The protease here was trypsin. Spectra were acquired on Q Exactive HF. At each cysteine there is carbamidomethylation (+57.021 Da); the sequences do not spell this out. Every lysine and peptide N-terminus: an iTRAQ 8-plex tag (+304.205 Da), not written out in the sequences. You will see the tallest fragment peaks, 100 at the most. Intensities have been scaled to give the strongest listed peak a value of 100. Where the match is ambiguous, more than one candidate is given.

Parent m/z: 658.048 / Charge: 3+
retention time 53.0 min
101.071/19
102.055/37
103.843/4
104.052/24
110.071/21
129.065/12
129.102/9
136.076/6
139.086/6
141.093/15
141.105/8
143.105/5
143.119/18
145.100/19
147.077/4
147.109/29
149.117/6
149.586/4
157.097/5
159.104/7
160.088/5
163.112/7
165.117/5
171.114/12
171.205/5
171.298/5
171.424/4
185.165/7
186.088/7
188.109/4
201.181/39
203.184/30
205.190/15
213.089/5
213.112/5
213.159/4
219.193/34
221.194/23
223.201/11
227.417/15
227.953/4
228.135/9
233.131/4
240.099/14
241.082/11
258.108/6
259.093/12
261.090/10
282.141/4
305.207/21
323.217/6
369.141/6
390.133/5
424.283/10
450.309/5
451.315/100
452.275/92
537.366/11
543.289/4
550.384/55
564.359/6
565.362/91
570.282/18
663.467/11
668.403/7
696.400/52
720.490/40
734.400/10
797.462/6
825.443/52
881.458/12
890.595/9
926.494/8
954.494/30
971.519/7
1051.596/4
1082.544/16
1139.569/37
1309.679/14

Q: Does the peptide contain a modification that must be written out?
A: No, nothing to report.

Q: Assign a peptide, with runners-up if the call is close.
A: FIMEEQGLGLVK
Est. probability: 0.99

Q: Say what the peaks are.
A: Q immonium at 101.071 | E immonium at 102.055 | M immonium at 104.052 | int GL-CO at 143.119 | int GL at 171.114 | int LV-CO at 185.165 | int QG at 186.088 | int LV at 213.159 | int GLG at 228.135 | int EQ-H2O at 240.099 | int EE-H2O at 241.082 | int EQ at 258.108 | int EE at 259.093 | int ME at 261.090 | int MEE at 390.133 | a1 at 424.283 | y1 at 451.315 | b1 at 452.275 | a2 at 537.366 | y2 at 550.384 | b2 at 565.362 | y3 at 663.467 | a3 at 668.403 | b3 at 696.400 | y4 at 720.490 | b4 at 825.443 | y6 at 890.595 | a5 at 926.494 | b5 at 954.494 | b6 at 1082.544 | b7 at 1139.569 | b9 at 1309.679

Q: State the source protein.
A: Aspartate--tRNA ligase, mitochondrial (DARS2, A0A452FZG6), residues 415 to 426; number of other genes with the same peptide: 3.

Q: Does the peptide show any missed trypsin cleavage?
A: None present.